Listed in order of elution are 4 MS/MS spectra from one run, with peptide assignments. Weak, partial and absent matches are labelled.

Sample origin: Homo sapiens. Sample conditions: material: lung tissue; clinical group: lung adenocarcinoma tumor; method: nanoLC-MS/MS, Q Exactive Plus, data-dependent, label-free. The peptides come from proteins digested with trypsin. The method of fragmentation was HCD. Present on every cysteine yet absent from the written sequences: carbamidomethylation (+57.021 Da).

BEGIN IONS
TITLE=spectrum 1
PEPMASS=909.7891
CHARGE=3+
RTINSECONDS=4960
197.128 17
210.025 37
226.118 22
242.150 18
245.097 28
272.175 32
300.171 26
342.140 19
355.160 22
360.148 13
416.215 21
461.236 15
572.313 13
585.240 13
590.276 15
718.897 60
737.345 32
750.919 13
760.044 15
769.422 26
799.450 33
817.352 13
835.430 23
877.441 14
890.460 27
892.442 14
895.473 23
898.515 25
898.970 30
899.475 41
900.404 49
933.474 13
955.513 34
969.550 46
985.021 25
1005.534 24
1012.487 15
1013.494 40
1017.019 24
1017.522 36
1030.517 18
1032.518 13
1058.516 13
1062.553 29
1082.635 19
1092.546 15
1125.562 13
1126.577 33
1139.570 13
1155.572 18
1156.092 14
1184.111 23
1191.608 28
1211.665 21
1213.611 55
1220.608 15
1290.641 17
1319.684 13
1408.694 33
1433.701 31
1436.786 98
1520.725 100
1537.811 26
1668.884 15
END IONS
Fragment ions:
y4: 416.22
y5 +R: 572.31
y7 +NL: 799.45
y8 +V: 898.52
y9 +A: 969.55
y10 +I: 1082.64
y11 +E: 1211.67
y13 +PQ: 1436.79
y13²⁺: 718.90
y14 +T: 1537.81
y14²⁺: 769.42
y15 +M: 1668.88
y16²⁺ +Q: 898.97
y17²⁺ +I: 955.51
y19²⁺ +DV: 1062.55
y21²⁺ +GW: 1184.11
b5: 360.15
b9: 817.35
b22²⁺: 1156.09
b25²⁺ +PGD: 1290.64
y16-NH3²⁺: 890.46
b5-H2O: 342.14
b7-H2O: 585.24
PQE internal: 355.16
y16²⁺ iso1: 899.48
Best hit: GSGSAGWDVIQMTPQEIAVNLRPGDK via the M+1 peak [fairly confident]
Calculated mass: 2725.3494 Da

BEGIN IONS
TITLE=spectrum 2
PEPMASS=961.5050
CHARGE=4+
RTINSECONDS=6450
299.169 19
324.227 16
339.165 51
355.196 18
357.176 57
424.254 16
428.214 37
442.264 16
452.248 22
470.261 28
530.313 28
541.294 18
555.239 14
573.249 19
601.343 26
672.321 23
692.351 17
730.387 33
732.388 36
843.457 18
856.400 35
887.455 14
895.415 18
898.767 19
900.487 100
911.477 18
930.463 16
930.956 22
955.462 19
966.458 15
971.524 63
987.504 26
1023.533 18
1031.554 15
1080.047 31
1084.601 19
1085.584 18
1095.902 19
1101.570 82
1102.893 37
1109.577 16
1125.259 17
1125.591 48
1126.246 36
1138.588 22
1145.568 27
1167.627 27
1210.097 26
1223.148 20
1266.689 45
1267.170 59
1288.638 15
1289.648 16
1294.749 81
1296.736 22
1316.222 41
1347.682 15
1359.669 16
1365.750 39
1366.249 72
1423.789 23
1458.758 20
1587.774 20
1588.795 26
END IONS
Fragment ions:
y6: 692.35
y10: 1167.63
y11 +V: 1266.69
y22²⁺: 1223.15
y24²⁺ +VS: 1316.22
y25²⁺ +V: 1365.75
y27²⁺ +SV: 1458.76
y31³⁺: 1101.57
y32³⁺ +A: 1125.26
b3 +EIN: 357.18
b4 +L: 470.26
b5 +A: 541.29
b3-H2O: 339.17
b4-H2O: 452.25
a4: 442.26
NLA internal: 299.17
PDSSSV internal: 573.25
y32³⁺ iso1: 1125.59
y25²⁺ iso1: 1366.25
Best hit: EINLAPDSSSVVVSGLMVATKYEVSVYALKDTLTSR [fairly confident]
Calculated mass: 3842.0023 Da

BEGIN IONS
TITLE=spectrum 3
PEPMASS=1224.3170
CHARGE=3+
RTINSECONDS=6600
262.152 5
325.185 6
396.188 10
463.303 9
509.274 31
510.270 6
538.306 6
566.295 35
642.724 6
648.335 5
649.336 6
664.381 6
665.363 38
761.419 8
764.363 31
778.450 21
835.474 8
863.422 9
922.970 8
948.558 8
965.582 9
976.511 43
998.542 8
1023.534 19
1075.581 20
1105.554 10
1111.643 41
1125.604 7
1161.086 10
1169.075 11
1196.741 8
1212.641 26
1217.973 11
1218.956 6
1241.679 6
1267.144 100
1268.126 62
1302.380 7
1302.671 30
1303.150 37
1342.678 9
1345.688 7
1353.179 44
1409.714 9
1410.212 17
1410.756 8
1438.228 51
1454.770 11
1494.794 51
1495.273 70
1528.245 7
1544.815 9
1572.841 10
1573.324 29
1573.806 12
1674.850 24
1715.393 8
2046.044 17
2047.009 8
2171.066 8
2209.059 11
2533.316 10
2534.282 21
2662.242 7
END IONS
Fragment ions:
y2 +SR: 262.15
y6: 764.36
y7 +V: 863.42
y8 +L: 976.51
y9 +V: 1075.58
y10 +H: 1212.64
y12 +LE: 1454.77
y14 +GY: 1674.85
y16²⁺ +GL: 922.97
y19 +GGS: 2046.04
y19²⁺: 1023.53
y20 +Y: 2209.06
y21²⁺ +Q: 1169.08
y23 +PV: 2533.32
y23²⁺: 1267.14
y24²⁺ +A: 1302.67
y25²⁺ +T: 1353.18
y26²⁺ +I: 1409.71
y27²⁺ +G: 1438.23
y28²⁺ +L: 1494.79
y30²⁺ +GV: 1572.84
b10: 965.58
b4-NH3: 396.19
b5-NH3: 509.27
b6-NH3: 566.30
b7-H2O: 664.38
b7-NH3: 665.36
b8-NH3: 778.45
b9-NH3: 835.47
b10-NH3: 948.56
precursor-H2O³⁺: 1217.97
PVQ internal: 325.19
y26²⁺ iso1: 1410.21
Best hit: QLGNLGVLGITAPVQYGGSGLGYLEHVLVMEEISR via the M+1 peak [fairly confident]
Calculated mass: 3668.9236 Da

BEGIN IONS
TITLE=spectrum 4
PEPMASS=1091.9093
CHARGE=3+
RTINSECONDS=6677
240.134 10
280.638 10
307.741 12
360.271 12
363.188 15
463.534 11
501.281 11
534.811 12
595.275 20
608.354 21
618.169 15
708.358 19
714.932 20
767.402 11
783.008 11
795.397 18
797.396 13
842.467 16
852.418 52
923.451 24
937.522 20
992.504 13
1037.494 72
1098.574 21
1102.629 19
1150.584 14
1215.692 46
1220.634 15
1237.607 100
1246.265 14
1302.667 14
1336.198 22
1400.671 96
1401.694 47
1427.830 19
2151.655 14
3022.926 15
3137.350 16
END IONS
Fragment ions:
y3 +SEK: 363.19
y5 +TM: 595.28
y6 +L: 708.36
y7 +S: 795.40
y8 +G: 852.42
y9 +A: 923.45
y10 +N: 1037.49
y11 +L: 1150.58
y12 +S: 1237.61
y13 +Y: 1400.67
b10: 1102.63
b11 +L: 1215.69
b11²⁺: 608.35
b13 +LV: 1427.83
Best hit: FLPVKTTSDLLLVMSNLYSLNAGSLTMSEK via the M+1 peak [leaning] or FLPVKTTSDLLLVMSN(+0.98)LYSLNAGSLTMSEK [doubtful]
The extra dalton could be deamidation or an isotope peak.